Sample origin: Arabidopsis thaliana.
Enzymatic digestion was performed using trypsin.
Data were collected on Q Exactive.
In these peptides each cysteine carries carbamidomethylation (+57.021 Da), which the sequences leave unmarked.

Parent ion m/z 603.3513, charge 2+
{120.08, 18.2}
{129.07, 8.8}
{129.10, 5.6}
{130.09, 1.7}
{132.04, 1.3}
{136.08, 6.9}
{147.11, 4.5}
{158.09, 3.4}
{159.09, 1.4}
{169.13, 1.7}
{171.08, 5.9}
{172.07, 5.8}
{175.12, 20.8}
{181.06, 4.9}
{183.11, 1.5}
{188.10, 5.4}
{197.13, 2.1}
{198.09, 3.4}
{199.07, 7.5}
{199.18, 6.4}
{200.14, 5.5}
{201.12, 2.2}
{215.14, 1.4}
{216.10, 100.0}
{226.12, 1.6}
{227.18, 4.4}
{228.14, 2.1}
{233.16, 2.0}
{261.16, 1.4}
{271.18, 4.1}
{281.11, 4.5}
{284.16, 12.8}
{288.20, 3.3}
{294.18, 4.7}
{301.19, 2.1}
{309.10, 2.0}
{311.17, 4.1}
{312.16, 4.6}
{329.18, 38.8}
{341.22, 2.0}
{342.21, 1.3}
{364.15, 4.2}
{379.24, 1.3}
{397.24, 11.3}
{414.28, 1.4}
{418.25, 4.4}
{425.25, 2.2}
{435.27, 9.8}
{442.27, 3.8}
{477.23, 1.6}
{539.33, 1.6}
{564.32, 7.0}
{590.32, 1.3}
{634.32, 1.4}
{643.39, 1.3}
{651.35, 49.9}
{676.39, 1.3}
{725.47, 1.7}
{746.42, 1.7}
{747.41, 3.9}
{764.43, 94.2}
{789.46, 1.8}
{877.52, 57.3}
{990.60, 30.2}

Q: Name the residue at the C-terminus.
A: The residue is arginine (R).

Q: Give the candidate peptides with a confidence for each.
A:
1. TNLLLSEFLR: secure

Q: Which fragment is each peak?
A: 175.12 = y1 +R | 288.20 = y2 +L | 435.27 = y3 +F | 564.32 = y4 +E | 651.35 = y5 +S | 764.43 = y6 +L | 877.52 = y7 +L | 990.60 = y8 +L | 216.10 = b2 +TN | 329.18 = b3 +L | 442.27 = b4 +L | 158.09 = y1-NH3 | 271.18 = y2-NH3 | 418.25 = y3-NH3 | 634.32 = y5-NH3 | 746.42 = y6-H2O | 747.41 = y6-NH3 | 198.09 = b2-H2O | 199.07 = b2-NH3 | 311.17 = b3-H2O | 312.16 = b3-NH3 | 188.10 = a2 | 301.19 = a3 | 414.28 = a4 | 183.11 = int. LS-H2O | 199.18 = int. LL-CO | 200.14 = int. NL-CO | 201.12 = int. LS | 227.18 = int. LL | 228.14 = int. NL | 233.16 = int. FL-CO | 261.16 = int. FL | 341.22 = int. NLL | 364.15 = int. SEF | 477.23 = int. LSEF | 120.08 = imm. F

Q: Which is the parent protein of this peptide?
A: BAHD acyltransferase At5g47980 (BAHD1, Q9FI40), residues 98 to 107; it is shared, with other genes numbering 1.

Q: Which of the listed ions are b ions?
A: b2, b3 and b4.

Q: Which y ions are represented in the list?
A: y1, y2, y3, y4, y5, y6, y7 and y8.

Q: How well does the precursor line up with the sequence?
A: Compared with the calculated m/z (603.3481), the error amounts to +5.4 ppm.